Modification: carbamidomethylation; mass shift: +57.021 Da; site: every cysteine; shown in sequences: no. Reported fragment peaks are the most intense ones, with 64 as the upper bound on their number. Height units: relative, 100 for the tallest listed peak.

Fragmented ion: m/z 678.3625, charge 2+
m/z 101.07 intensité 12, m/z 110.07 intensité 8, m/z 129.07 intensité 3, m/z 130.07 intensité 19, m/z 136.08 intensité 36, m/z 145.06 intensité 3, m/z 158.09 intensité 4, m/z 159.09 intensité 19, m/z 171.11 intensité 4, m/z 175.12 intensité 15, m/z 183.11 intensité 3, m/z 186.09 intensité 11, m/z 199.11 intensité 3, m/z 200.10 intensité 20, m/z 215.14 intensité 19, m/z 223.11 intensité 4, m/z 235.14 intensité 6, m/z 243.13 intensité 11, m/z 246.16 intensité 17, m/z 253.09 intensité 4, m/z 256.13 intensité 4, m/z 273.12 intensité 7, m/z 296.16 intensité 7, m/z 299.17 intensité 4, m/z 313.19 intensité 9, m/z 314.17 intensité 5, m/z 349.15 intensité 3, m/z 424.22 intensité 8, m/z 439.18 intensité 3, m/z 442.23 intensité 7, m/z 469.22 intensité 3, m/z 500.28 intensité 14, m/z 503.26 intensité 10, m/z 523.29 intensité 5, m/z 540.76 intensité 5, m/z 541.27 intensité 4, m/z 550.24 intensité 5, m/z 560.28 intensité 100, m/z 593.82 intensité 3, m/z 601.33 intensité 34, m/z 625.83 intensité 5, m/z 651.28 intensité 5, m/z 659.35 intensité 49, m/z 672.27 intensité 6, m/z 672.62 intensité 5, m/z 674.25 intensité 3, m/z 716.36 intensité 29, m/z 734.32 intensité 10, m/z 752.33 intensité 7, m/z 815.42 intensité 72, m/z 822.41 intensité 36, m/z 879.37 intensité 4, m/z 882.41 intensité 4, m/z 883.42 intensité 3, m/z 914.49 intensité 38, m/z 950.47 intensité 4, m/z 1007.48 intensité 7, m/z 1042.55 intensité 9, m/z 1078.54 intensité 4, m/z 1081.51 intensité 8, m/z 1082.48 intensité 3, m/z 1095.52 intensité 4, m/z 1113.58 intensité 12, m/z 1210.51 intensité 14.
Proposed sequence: ELAQVVDTPVER 99%
Modified residues: none
Calculated mass: 1354.7092 Da
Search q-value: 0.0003
From protein: Translation initiation factor IF-2 (infB, Q9HV55)
Residues: 8-19
Species: Pseudomonas aeruginosa
Order not shown by the fragments: E1-L2, P9-E11
Ion assignments:
m/z 101.07 intensité 12 [Q immonium], m/z 110.07 intensité 8 [n/a], m/z 129.07 intensité 3 [n/a], m/z 130.07 intensité 19 [n/a], m/z 136.08 intensité 36 [n/a], m/z 145.06 intensité 3 [n/a], m/z 158.09 intensité 4 [y1-NH3], m/z 159.09 intensité 19 [n/a], m/z 171.11 intensité 4 [n/a], m/z 175.12 intensité 15 [y1], m/z 183.11 intensité 3 [n/a], m/z 186.09 intensité 11 [n/a], m/z 199.11 intensité 3 [n/a], m/z 200.10 intensité 20 [n/a], m/z 215.14 intensité 19 [a2], m/z 223.11 intensité 4 [n/a], m/z 235.14 intensité 6 [n/a], m/z 243.13 intensité 11 [b2], m/z 246.16 intensité 17 [n/a], m/z 253.09 intensité 4 [n/a], m/z 256.13 intensité 4 [n/a], m/z 273.12 intensité 7 [n/a], m/z 296.16 intensité 7 [b3-H2O], m/z 299.17 intensité 4 [internal AQV], m/z 313.19 intensité 9 [internal LAQ], m/z 314.17 intensité 5 [b3], m/z 349.15 intensité 3 [n/a], m/z 424.22 intensité 8 [b4-H2O], m/z 439.18 intensité 3 [n/a], m/z 442.23 intensité 7 [b4], m/z 469.22 intensité 3 [n/a], m/z 500.28 intensité 14 [y4], m/z 503.26 intensité 10 [n/a], m/z 523.29 intensité 5 [b5-H2O], m/z 540.76 intensité 5 [n/a], m/z 541.27 intensité 4 [n/a], m/z 550.24 intensité 5 [n/a], m/z 560.28 intensité 100 [n/a], m/z 593.82 intensité 3 [n/a], m/z 601.33 intensité 34 [y5], m/z 625.83 intensité 5 [n/a], m/z 651.28 intensité 5 [n/a], m/z 659.35 intensité 49 [n/a], m/z 672.27 intensité 6 [n/a], m/z 672.62 intensité 5 [n/a], m/z 674.25 intensité 3 [n/a], m/z 716.36 intensité 29 [y6], m/z 734.32 intensité 10 [n/a], m/z 752.33 intensité 7 [n/a], m/z 815.42 intensité 72 [y7], m/z 822.41 intensité 36 [n/a], m/z 879.37 intensité 4 [n/a], m/z 882.41 intensité 4 [n/a], m/z 883.42 intensité 3 [n/a], m/z 914.49 intensité 38 [y8], m/z 950.47 intensité 4 [n/a], m/z 1007.48 intensité 7 [n/a], m/z 1042.55 intensité 9 [y9], m/z 1078.54 intensité 4 [n/a], m/z 1081.51 intensité 8 [n/a], m/z 1082.48 intensité 3 [n/a], m/z 1095.52 intensité 4 [n/a], m/z 1113.58 intensité 12 [y10], m/z 1210.51 intensité 14 [n/a].

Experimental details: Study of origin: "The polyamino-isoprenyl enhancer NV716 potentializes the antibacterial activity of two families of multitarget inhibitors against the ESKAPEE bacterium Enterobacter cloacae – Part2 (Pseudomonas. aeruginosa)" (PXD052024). The material is from Pseudomonas aeruginosa BWHPSA046. Proteolytic enzyme: trypsin. Data acquired on Q Exactive Plus. Note that fragments of known charge are reported as if singly charged.